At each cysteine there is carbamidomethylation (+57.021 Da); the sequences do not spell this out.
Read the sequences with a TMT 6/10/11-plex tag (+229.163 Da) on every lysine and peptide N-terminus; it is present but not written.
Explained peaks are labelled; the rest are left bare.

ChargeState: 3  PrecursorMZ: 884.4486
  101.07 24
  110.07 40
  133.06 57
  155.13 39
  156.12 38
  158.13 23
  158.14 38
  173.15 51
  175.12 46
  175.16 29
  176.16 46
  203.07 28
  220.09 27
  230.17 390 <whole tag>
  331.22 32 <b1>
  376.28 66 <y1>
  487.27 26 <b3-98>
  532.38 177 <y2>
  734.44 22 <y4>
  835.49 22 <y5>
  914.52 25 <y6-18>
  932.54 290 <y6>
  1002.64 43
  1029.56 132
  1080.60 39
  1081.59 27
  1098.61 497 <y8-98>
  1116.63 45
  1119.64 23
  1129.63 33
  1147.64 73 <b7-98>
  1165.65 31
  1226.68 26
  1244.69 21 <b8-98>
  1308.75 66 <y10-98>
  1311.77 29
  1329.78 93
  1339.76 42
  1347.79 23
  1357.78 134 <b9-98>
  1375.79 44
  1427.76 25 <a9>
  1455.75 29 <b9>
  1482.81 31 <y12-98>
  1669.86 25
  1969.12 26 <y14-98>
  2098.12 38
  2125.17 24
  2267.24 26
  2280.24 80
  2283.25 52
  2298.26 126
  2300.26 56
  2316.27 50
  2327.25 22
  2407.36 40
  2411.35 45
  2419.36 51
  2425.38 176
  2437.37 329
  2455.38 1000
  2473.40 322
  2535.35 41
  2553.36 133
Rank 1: TS(+79.97)SKESSPIPS(+79.97)PTSDRK [0.55]; TSS(+79.97)KESSPIPS(+79.97)PTSDRK [0.40]
Protein's organism: Homo sapiens

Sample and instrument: Source organism: Homo sapiens. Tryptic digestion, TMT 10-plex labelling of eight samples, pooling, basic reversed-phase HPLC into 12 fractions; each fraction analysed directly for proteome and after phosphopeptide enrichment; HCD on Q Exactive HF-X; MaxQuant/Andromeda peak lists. Sample conditions: strain: iPSC line with NKX2-1 GFP and SFTPC tdTomato reporters; material: iPSC-derived alveolar epithelial type 2 cells; genotype: doxycycline-inducible KRAS G12D in AAVS1; extract: phosphopeptide enrichment; tmt mix: doxycycline vs vehicle. Digestion enzyme: trypsin. Instrument | Q Exactive HF-X. Fragment m/z values are singly charged equivalents where a charge could be assigned, and as recorded otherwise.